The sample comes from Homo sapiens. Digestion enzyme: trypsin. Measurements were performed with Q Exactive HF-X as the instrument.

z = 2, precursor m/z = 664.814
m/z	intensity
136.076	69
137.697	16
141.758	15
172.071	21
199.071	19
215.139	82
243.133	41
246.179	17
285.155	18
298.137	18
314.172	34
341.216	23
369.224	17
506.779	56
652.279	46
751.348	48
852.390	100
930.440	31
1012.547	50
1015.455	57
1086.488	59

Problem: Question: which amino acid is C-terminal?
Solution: K, that is, lysine.

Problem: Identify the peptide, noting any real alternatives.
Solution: ELAYTVC(+45.99)QEVK (99%)

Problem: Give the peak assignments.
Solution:
* 246.18 = y2
* 652.28 = y5
* 751.35 = y6
* 852.39 = y7
* 1015.46 = y8
* 1086.49 = y9
* 243.13 = b2
* 314.17 = b3
* 215.14 = a2
* 136.08 = Y immonium

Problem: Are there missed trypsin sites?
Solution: Count: 0.

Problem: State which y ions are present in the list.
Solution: y2, y5, y6, y7, y8 and y9.

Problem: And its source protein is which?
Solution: Tryptophan--tRNA ligase, mitochondrial (WARS2, Q9UGM6), residues 344 to 354.